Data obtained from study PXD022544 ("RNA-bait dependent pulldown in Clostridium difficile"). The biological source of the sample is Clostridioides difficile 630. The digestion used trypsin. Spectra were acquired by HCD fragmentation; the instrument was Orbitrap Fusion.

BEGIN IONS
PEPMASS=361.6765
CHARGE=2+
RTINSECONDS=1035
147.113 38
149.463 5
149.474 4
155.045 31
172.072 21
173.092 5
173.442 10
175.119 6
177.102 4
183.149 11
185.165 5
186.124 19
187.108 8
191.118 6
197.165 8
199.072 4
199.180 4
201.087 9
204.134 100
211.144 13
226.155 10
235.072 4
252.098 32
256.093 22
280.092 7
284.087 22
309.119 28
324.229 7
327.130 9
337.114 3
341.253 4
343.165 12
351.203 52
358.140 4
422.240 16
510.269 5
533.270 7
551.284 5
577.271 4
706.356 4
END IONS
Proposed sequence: GNEAFGK (0.99)
Modified residues: none; Theoretical neutral mass: 721.3395 Da; Precursor mass error: -1.5 ppm; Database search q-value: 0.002; Protein's organism: Clostridioides difficile; Precursor neutral mass: 721.338 Da; Order not shown by the fragments: G1-N2
Peaks accounted for: y2 = 204.134 | y3 = 351.203 | y1 = 147.113 | b2-NH3 = 155.045 | b3-NH3 = 284.087 | b2 = 172.072 | y2-H2O = 186.124 | y4 = 422.240 | int. EA = 201.087 | y2-NH3 = 187.108 | y5-H2O = 533.270 | y5 = 551.284 | int. EA-CO = 173.092